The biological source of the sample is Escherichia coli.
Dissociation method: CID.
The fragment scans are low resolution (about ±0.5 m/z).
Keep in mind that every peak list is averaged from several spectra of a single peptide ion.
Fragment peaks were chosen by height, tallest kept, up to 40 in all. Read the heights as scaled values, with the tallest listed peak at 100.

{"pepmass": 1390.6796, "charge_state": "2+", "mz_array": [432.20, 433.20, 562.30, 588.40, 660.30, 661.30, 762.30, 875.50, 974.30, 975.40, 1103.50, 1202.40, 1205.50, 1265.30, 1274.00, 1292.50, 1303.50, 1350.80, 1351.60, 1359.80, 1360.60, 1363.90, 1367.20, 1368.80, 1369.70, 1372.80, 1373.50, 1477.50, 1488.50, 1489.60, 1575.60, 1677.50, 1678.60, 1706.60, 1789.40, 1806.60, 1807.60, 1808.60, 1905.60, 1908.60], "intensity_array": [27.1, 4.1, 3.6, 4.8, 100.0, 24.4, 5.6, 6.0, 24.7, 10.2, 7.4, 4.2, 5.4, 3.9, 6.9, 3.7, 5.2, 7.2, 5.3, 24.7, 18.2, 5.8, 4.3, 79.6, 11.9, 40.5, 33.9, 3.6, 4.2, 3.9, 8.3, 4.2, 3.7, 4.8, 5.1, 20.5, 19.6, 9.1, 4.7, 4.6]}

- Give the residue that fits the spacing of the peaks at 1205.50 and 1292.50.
  The interval measures 87.00 and matches serine (S), residue mass 87.03.

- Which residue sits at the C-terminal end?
  Residue: arginine (R).

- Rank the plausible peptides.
  AYRPGDVLTTMSGQTVEVLNTDAEGR 99%

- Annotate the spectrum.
  432.20: y4+
433.20: y4+ M+1
660.30: b6+
661.30: b6+ M+1
762.30: y7+
875.50: y8+
974.30: y9+
975.40: y9+ M+1
1103.50: y10+
1202.40: y11+
1205.50: b11+
1292.50: b12+
1303.50: y12+
1477.50: b14+
1488.50: y14+
1489.60: y14+ M+1
1575.60: y15+
1677.50: b16+
1678.60: b16+ M+1
1706.60: y16+
1806.60: b17+
1905.60: b18+